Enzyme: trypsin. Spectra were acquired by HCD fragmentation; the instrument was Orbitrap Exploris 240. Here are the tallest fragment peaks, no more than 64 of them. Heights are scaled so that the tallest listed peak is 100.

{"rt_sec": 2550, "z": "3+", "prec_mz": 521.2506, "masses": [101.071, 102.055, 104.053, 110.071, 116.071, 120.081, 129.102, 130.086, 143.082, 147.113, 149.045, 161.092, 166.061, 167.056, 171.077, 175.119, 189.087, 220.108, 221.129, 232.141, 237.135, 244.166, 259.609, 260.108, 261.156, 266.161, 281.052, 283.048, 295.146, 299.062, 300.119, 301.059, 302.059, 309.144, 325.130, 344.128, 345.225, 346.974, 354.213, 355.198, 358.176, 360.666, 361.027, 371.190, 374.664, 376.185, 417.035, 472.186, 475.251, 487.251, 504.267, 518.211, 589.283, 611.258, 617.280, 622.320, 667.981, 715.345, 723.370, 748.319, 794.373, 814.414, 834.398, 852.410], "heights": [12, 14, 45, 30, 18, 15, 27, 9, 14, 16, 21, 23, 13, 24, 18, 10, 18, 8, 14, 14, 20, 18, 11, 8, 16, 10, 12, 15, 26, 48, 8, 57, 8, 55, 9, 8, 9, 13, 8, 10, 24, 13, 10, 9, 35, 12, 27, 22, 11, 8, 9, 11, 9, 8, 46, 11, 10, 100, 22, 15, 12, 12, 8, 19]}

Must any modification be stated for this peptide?
No, none to report.

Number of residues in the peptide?
It has 14 residues.

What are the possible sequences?
VHDAGHMVPMDQPK (prob. 0.90)

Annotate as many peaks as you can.
y6 at 715.345 | b6^2+ at 309.144 | b6 at 617.280 | Imm-M at 104.053 | b7^2+ at 374.664 | Imm-H at 110.071 | y1-H2O at 129.102 | y6^2+ at 358.176 | int PMDQ at 472.186 | b2 at 237.135 | y2 at 244.166 | y1 at 147.113 | b7 at 748.319 | Imm-Q at 101.071 | y7 at 814.414 | y3-NH3 at 355.198 | y1-NH3 at 130.086 | a6 at 589.283 | y4 at 487.251 | y3-H2O at 354.213 | int PMD at 344.128